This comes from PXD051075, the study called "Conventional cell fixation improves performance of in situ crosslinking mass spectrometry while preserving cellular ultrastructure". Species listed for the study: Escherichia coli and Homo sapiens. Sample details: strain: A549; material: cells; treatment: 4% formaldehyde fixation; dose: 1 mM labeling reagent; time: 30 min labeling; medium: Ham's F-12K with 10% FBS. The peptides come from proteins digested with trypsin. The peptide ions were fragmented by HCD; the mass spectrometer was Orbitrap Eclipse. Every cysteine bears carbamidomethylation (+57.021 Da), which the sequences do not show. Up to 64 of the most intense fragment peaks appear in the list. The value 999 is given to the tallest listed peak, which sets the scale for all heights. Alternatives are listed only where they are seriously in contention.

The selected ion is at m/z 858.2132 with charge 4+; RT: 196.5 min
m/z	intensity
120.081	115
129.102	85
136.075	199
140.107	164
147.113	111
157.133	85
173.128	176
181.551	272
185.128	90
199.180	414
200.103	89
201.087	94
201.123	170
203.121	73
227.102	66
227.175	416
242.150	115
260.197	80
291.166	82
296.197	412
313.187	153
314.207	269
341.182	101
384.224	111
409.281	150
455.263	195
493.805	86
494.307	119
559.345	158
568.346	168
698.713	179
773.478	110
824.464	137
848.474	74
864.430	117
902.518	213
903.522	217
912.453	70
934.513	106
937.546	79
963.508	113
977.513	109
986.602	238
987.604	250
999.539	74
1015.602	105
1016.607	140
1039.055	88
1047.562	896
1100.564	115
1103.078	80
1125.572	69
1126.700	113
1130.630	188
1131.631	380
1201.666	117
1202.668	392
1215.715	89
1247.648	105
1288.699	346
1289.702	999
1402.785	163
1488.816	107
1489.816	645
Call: ALQAAIQQLAEAQPEATAK[+56.0262]NLLHSLQSSGIGSK (prob. 0.35)
Neutral mass: 3428.824 Da
Marked peaks:
120.081	115	none
129.102	85	y1-H2O
136.075	199	none
140.107	164	none
147.113	111	y1
157.133	85	a2
173.128	176	none
181.551	272	none
185.128	90	b2
199.180	414	none
200.103	89	none
201.087	94	none
201.123	170	none
203.121	73	none
227.102	66	none
227.175	416	none
242.150	115	none
260.197	80	none
291.166	82	y3
296.197	412	none
313.187	153	b3
314.207	269	none
341.182	101	none
384.224	111	b4
409.281	150	none
455.263	195	b5
493.805	86	none
494.307	119	none
559.345	158	none
568.346	168	b6
698.713	179	y20³⁺
773.478	110	none
824.464	137	b8
848.474	74	y16²⁺
864.430	117	none
902.518	213	none
903.522	217	none
912.453	70	none
934.513	106	y18²⁺
937.546	79	b9
963.508	113	y10
977.513	109	none
986.602	238	none
987.604	250	none
999.539	74	none
1015.602	105	none
1016.607	140	none
1039.055	88	y20-NH3²⁺
1047.562	896	y20²⁺
1100.564	115	y11
1103.078	80	y21-NH3²⁺
1125.572	69	none
1126.700	113	none
1130.630	188	none
1131.631	380	none
1201.666	117	none
1202.668	392	none
1215.715	89	none
1247.648	105	none
1288.699	346	none
1289.702	999	none
1402.785	163	none
1488.816	107	none
1489.816	645	none